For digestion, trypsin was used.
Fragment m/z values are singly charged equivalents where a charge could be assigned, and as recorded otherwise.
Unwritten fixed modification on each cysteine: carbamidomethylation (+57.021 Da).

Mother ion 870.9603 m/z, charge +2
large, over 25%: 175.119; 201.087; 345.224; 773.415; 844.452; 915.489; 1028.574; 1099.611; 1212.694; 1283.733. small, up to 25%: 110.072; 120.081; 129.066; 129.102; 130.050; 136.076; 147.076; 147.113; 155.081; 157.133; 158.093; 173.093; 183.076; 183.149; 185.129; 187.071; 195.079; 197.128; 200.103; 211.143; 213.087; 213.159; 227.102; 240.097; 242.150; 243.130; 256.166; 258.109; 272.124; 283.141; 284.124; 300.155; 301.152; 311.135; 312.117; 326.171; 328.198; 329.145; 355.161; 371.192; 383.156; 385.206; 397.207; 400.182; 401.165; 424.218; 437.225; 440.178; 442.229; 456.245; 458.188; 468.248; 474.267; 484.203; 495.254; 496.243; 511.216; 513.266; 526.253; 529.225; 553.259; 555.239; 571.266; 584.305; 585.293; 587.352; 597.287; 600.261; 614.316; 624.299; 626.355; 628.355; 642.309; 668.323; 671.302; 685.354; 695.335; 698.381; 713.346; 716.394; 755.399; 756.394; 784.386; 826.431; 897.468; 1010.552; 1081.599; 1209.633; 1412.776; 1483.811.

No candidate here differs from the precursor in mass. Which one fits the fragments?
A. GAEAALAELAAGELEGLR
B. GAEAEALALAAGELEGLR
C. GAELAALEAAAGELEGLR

B - GAEAEALALAAGELEGLR. Totals of matched b and y ions: 20 for A, 23 for B and 18 for C.

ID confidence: 0.99
Peak annotations: 129.066 [b_2+]; 157.133 [internal AL-CO]; 158.093 [y_1-NH3+]; 173.093 [internal AE-CO]; 175.119 [y_1+]; 183.076 [internal AE-H2O]; 185.129 [internal AL]; 187.071 [internal GE]; 200.103 [internal AAG]; 201.087 [internal AE]; 240.097 [b_3-H2O+]; 256.166 [internal ALA]; 258.109 [b_3+]; 272.124 [internal AEA]; 300.155 [internal GEL]; 301.152 [a_4+]; 311.135 [b_4-H2O+]; 328.198 [y_3-NH3+]; 329.145 [b_4+]; 345.224 [y_3+]; 371.192 [internal AGEL]; 385.206 [internal AEAL]; 401.165 [internal AEAE]; 440.178 [b_5-H2O+]; 458.188 [b_5+]; 474.267 [y_4+]; 511.216 [b_6-H2O+]; 529.225 [b_6+]; 587.352 [y_5+]; 614.316 [a_7+]; 624.299 [b_7-H2O+]; 642.309 [b_7+]; 685.354 [a_8+]; 695.335 [b_8-H2O+]; 698.381 [y_6-H2O+]; 713.346 [b_8+]; 716.394 [y_6+]; 755.399 [y_7-H2O+]; 756.394 [y_7-NH3+]; 773.415 [y_7+]; 826.431 [b_9+]; 844.452 [y_8+]; 897.468 [b_10+]; 915.489 [y_9+]; 1028.574 [y_10+]; 1081.599 [y_11-H2O+]; 1099.611 [y_11+]; 1212.694 [y_12+]; 1283.733 [y_13+]; 1412.776 [y_14+]; 1483.811 [y_15+]